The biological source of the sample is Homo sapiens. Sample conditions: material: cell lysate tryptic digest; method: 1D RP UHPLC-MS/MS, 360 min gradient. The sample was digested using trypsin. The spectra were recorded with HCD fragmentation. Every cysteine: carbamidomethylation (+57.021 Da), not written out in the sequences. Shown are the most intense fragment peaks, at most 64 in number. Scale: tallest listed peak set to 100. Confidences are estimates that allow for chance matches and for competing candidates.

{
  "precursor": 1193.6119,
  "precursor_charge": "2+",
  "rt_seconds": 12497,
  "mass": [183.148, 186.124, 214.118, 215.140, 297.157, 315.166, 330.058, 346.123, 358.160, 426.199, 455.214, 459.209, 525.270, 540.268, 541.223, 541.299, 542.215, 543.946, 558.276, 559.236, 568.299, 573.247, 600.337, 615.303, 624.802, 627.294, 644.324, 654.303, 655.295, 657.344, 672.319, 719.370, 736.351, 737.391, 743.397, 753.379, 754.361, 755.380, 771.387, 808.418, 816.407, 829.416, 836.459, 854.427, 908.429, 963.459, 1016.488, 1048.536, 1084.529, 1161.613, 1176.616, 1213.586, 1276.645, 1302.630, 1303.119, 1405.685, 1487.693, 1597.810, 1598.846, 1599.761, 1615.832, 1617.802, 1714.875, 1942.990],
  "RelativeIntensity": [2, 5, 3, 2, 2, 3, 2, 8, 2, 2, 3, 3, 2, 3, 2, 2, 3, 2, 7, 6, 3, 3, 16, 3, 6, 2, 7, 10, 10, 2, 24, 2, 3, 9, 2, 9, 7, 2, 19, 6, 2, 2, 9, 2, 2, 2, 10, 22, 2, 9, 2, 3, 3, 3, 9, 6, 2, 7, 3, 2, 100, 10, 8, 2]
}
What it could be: {"NVTEDLVPIEDIPDVHPDLQK": "99%"}
Elemental formula: C105H168N26O37 | Mass error: +1.2 ppm | Share of listed intensity explained: 77% | Backbone bonds with an ion: 13 of 20
Explained peaks:
y5 600.337
y6 737.391
y7 836.459
y9 1048.536
y10 1161.613
y11 1276.645
y12 1405.685
y14 1615.832
y14++ 808.418
y15 1714.875
y17 1942.990
b2 214.118
b3 315.166
b5 559.236
b6 672.319
b7 771.387
y6-H2O 719.370
y14-H2O 1597.810
b3-H2O 297.157
b4-H2O 426.199
b5-H2O 541.223
b5-NH3 542.215
b6-H2O 654.303
b6-NH3 655.295
b7-H2O 753.379
b7-NH3 754.361
a2 186.124
a6 644.324
internal-TED 346.123
internal-EDL 358.160
internal-PIED 455.214
internal-TEDL 459.209
internal-PIEDI 568.299